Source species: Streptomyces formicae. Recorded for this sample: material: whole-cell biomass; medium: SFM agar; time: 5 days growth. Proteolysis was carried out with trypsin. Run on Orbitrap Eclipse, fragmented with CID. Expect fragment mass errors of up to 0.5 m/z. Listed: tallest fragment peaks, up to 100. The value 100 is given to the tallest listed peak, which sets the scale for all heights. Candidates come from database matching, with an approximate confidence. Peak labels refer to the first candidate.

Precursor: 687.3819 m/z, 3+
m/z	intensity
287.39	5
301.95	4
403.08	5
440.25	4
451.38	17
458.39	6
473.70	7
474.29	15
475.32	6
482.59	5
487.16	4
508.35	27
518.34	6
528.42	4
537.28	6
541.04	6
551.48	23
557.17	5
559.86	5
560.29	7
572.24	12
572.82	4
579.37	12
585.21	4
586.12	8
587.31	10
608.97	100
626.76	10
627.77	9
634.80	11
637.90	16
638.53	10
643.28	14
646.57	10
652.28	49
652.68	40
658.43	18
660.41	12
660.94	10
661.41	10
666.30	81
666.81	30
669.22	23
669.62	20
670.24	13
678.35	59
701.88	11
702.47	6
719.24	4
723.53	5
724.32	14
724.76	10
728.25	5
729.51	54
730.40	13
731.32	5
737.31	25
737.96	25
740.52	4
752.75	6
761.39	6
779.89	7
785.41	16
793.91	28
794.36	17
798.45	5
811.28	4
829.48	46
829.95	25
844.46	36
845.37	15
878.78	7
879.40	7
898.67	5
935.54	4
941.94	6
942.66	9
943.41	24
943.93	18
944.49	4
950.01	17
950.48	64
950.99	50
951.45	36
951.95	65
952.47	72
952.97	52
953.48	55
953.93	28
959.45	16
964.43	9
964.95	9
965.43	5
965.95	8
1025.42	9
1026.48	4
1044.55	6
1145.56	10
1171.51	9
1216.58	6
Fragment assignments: 403.08 y3, 474.29 y4, 587.31 y5, 658.43 y6, 729.51 y7, 844.46 y8, 959.45 y9, 1145.56 y11, 458.39 b5^2+, 551.48 b7^2+, 1216.58 b8, 608.97 b8^2+, 666.30 b9^2+, 701.88 b10^2+, 737.31 b11^2+, 793.91 b12^2+, 829.48 b13^2+, 943.41 b15^2+, 475.32 y4 13C, 730.40 y7 13C, 845.37 y8 13C
Best hit: (tmtpro)-LREVLGEDDAALAVER (confidence 99%)
Modified residues: a TMTpro tag on the N-terminus
Monoisotopic mass: 2059.1234 Da
Precursor mass error: +0.2 ppm
Explained intensity: 31%
Bond coverage: 9 of 15
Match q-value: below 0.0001
Protein: Thymidylate kinase (KY5_5111, A0A291QEJ7)
Residues: 341-356
Taxon: Streptomyces formicae
Neutral mass: 2059.124 Da